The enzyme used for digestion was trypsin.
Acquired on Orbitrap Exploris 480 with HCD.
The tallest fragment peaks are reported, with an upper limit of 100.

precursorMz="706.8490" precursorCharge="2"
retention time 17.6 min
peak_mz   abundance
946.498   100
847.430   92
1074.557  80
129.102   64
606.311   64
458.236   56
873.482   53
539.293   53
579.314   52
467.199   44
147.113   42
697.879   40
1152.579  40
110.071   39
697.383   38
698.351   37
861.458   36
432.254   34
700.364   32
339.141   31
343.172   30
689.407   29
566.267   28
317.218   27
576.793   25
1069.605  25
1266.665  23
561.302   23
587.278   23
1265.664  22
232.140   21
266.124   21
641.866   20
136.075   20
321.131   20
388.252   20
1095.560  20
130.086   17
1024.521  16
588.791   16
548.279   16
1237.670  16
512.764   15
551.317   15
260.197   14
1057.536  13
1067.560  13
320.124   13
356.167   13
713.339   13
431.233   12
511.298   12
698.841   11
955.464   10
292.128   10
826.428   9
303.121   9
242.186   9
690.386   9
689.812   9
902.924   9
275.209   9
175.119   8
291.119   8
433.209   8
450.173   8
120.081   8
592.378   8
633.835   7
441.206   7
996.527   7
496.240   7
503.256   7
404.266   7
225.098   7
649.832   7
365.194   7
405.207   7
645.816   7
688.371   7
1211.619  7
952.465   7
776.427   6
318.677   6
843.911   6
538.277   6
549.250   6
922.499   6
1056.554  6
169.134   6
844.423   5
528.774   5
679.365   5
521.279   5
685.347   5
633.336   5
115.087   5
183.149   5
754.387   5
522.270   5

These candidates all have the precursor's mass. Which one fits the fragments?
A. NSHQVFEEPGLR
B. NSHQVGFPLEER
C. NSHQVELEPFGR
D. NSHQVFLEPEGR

D

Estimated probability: 99%
Ion assignments:
175.119,y1+ +R
232.140,y2+ +G
458.236,y4+ +PE
587.278,y5+ +E
700.364,y6+ +L
847.430,y7+ +F
946.498,y8+ +V
1074.557,y9+ +Q
1211.619,y10+ +H
606.311,y10++
649.832,y11++ +S
339.141,b3+ +NSH
467.199,b4+ +Q
566.267,b5+ +V
713.339,b6+ +F
826.428,b7+ +L
955.464,b8+ +E
343.172,y3-H2O+
441.206,y4-NH3+
1056.554,y9-H2O+
1057.536,y9-NH3+
528.774,y9-H2O++
321.131,b3-H2O+
450.173,b4-NH3+
365.194,internal-HQV
110.071,imm H
120.081,imm F
Looks chimeric with: EGRPVPPQYAGLK (2+), giving y1+ 147.113, y2+ 260.197, y3+ 317.218, y4+ 388.252, b5+ 539.293, y5+ 551.317, y7+ 776.427, b8+ 861.458, y8+ 873.482, b9+ 1024.521, y10+ 1069.605, b10+ 1095.560, b11+ 1152.579, b12+ 1265.664